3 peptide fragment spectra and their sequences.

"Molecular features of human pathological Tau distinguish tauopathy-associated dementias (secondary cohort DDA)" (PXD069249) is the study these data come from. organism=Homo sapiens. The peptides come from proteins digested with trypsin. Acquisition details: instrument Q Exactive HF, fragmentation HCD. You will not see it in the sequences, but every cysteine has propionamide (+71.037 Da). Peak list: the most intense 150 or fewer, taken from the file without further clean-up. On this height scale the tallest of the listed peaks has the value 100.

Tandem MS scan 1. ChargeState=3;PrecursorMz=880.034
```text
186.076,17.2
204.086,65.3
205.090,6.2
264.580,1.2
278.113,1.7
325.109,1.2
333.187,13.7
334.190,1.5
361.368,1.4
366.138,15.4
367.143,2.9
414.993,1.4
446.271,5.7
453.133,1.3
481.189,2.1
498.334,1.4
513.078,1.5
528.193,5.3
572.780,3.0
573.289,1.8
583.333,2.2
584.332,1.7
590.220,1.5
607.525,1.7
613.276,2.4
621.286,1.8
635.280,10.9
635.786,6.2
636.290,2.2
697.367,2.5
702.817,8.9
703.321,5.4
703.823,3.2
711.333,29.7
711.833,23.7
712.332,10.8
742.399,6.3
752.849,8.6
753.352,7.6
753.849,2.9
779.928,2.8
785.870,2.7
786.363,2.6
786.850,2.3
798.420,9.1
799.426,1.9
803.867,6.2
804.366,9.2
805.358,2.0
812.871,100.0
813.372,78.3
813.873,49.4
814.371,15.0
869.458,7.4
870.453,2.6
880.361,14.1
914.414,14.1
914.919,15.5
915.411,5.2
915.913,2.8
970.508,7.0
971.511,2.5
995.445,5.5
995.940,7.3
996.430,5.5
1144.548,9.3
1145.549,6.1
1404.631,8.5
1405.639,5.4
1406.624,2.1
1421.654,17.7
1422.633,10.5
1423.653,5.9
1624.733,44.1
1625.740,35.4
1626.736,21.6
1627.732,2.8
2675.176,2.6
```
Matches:
#1 YN(+1216.42)CTATNHIGTR, probability 90%
Peaks accounted for: y3 (333.187); y4 (446.271); y5 (583.333); y6 (697.367); y7 (798.420); y8 (869.458); y9 (970.508); y10 (1144.548); y10++ (572.780); b2 (278.113); y11-NH3++ (621.286); HexNAc-H2O oxonium (186.076); HexNAc oxonium (204.086); HexHexNAc oxonium (366.138); Hex2HexNAc oxonium (528.193); Y0++ (711.333); Y1++ (812.871); Y2++ (914.414); Y3++ (995.445); Y0 (1421.654); Y1 (1624.733); HexNAc oxonium M+1 (205.090); y3 M+1 (334.190); HexHexNAc oxonium M+1 (367.143); y5 M+1 (584.332); Y0++ M+1 (711.833); Y0++ M+2 (712.332); y7 M+1 (799.426); Y1++ M+1 (813.372); Y1++ M+2 (813.873); Y1++ M+3 (814.371); Y2++ M+1 (914.919); y9 M+1 (971.511); Y3++ M+1 (995.940); y10 M+1 (1145.549); Y1 M+1 (1625.740); Y1 M+2 (1626.736); Y1 M+3 (1627.732)

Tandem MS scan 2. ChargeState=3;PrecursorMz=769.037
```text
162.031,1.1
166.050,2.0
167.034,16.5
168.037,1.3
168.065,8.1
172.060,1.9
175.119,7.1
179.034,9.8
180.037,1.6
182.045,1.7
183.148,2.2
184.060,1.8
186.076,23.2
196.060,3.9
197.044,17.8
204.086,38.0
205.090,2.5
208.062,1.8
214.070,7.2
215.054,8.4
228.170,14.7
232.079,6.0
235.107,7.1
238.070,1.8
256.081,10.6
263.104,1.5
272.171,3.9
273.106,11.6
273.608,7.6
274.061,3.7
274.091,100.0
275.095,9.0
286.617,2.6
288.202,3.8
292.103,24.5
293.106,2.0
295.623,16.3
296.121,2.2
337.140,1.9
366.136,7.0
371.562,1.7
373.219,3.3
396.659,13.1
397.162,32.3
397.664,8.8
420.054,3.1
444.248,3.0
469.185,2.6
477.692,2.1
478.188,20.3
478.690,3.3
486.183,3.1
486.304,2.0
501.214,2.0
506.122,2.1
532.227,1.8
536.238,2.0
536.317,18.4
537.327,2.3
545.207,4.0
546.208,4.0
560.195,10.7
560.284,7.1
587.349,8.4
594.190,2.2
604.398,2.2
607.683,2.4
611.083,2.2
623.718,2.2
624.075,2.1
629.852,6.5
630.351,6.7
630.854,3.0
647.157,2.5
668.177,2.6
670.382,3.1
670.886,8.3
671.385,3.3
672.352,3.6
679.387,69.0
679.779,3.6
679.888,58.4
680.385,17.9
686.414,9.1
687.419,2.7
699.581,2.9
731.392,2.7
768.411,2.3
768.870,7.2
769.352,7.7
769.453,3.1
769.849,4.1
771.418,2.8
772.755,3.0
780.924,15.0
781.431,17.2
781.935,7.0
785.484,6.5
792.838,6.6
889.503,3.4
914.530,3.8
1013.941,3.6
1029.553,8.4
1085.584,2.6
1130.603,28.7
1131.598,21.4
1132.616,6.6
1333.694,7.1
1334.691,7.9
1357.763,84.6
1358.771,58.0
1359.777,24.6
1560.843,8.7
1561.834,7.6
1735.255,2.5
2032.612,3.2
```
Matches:
#1 VKTDEVVTLTPR plus O-linked sugar of composition HexNAc1Hex1NeuAc2 (+947.323 Da), site not determined, probability 90%
Peaks accounted for: y1 (175.119); y2 (272.171); y3 (373.219); y4 (486.304); y5 (587.349); y6 (686.414); y7 (785.484); y8 (914.530); y9 (1029.553); y10 (1130.603); y11++ (629.852); b2 (228.170); b4 (444.248); b6 (672.352); b7 (771.418); HexNAc-2H2O oxonium (168.065); HexNAc-H2O oxonium (186.076); HexNAc oxonium (204.086); NeuAc-H2O oxonium (274.091); NeuAc oxonium (292.103); HexHexNAc oxonium (366.136); Y0++ (679.387); Y1++ (780.924); Y0 (1357.763); Y1 (1560.843); HexNAc oxonium M+1 (205.090); NeuAc-H2O oxonium M+1 (275.095); NeuAc oxonium M+1 (293.106); y11++ M+1 (630.351); y11++ M+2 (630.854); Y0++ M+1 (679.888); Y0++ M+2 (680.385); y6 M+1 (687.419); Y1++ M+1 (781.431); Y1++ M+2 (781.935); y10 M+1 (1131.598); Y0 M+1 (1358.771); Y0 M+2 (1359.777); Y1 M+1 (1561.834)

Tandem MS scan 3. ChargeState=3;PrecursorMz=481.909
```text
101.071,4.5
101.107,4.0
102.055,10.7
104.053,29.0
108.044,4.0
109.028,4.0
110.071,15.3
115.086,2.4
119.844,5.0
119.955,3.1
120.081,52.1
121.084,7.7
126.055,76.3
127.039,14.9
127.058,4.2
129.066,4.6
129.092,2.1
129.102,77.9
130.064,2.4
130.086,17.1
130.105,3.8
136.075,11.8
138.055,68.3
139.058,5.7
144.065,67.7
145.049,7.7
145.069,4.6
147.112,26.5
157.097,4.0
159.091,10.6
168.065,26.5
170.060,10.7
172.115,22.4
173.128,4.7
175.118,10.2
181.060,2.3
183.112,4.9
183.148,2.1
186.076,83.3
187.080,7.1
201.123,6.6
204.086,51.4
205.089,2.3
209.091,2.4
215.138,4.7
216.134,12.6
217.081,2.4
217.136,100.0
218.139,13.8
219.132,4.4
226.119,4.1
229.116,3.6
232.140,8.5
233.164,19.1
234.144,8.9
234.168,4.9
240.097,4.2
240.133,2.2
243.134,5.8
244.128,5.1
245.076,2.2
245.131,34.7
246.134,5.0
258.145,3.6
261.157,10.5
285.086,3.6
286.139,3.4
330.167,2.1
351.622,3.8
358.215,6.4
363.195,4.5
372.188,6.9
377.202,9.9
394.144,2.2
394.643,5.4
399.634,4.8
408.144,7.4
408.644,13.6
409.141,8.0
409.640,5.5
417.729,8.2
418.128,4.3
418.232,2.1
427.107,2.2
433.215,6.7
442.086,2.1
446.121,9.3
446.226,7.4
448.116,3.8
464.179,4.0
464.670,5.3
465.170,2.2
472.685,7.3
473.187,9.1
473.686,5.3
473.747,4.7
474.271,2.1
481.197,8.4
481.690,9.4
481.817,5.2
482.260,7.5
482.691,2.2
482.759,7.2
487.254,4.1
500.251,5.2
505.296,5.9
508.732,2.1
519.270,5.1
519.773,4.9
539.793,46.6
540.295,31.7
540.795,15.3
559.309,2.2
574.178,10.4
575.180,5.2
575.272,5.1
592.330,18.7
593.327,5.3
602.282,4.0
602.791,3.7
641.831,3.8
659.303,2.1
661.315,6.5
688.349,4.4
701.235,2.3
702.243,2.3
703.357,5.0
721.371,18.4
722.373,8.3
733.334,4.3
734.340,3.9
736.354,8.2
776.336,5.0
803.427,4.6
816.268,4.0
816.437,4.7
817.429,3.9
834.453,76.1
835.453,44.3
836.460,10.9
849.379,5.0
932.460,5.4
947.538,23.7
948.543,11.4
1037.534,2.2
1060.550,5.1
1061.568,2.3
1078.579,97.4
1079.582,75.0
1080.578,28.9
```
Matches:
#1 MILESKTEK + O-linked sugar of composition HexNAc1Hex1 (+365.132 Da) (site open), probability 90%
Peaks accounted for: y1 (147.112); y3 (377.202); y4 (505.296); y5 (592.330); y6 (721.371); y7 (834.453); y7++ (417.729); y8 (947.538); b2 (245.131); b3 (358.215); b4 (487.254); b7 (803.427); y1-H2O (129.102); y1-NH3 (130.086); y2-H2O (258.145); y6-H2O (703.357); y7-H2O (816.437); y7-NH3 (817.429); a2 (217.136); HexNAc fragment oxonium (138.055); HexNAc fragment oxonium (144.065); HexNAc-2H2O oxonium (168.065); HexNAc-H2O oxonium (186.076); HexNAc oxonium (204.086); Y0++ (539.793); Y0 (1078.579); internal LE-CO (215.138); internal SK (216.134); internal ES (217.081); internal LE (243.134); internal LES (330.167); internal ESKT (446.226); Imm-K (101.107); Imm-E (102.055); Imm-M (104.053); y1-H2O M+1 (130.105); HexNAc fragment oxonium M+1 (139.058); HexNAc fragment oxonium M+1 (145.069); HexNAc-H2O oxonium M+1 (187.080); HexNAc oxonium M+1 (205.089); a2 M+1 (218.139); b2 M+1 (246.134); y7++ M+1 (418.232); Y0++ M+1 (540.295); Y0++ M+2 (540.795); y6 M+1 (722.373); y7 M+1 (835.453); y7 M+2 (836.460); y8 M+1 (948.543); Y0 M+1 (1079.582); Y0 M+2 (1080.578)